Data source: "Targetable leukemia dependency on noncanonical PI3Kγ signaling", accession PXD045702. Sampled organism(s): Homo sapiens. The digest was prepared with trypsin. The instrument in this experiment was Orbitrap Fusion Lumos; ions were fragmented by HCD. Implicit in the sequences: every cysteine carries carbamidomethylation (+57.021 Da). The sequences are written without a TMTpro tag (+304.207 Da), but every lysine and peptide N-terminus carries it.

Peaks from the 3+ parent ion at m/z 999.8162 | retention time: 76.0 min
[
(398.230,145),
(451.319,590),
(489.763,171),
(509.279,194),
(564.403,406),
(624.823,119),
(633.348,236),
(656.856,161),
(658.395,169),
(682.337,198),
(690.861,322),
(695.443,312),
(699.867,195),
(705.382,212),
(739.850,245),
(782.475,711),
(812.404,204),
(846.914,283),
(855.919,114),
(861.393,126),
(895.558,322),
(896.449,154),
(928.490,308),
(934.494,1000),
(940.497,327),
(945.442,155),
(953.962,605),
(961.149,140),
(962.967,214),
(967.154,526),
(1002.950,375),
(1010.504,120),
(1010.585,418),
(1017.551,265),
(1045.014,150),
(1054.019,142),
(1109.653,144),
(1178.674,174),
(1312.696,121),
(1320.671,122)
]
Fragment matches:
| m/z | ion |
|---|---|
| 451.319 | y1 +K |
| 564.403 | y2 +L |
| 695.443 | y3 +M |
| 782.475 | y4 +S |
| 895.558 | y5 +I |
| 1010.585 | y6 +D |
| 1109.653 | y7 +V |
| 624.823 | b7++ |
| 682.337 | b8++ +D |
| 739.850 | b9++ +D |
| 861.393 | b11++ +EN |
| 1178.674 | y8-H3PO4 |
| 658.395 | b3-H3PO4 |
| 398.230 | b4-H3PO4++ |
| 633.348 | b8-H3PO4++ |
| 690.861 | b9-H3PO4++ |
| 812.404 | b11-H3PO4++ |
| 945.442 | b13-H3PO4++ |
| 1002.950 | b14-H3PO4++ |
| 967.154 | precursor-H3PO4+++ |
Candidate peptides:
1. QRS[+79.9663]HILEDDENS[+79.9663]VDISMLK [very high]
Modified residues: phosphorylation on S3 and phosphorylation on S12
Chemical formula: C108[13C]14H205N29[15N]4O47P2S
Intensity explained: 54%
Species: Homo sapiens
Neutral mass: 2996.427 Da
Order not fixed by the main ion series: Q1-E7, E10-N11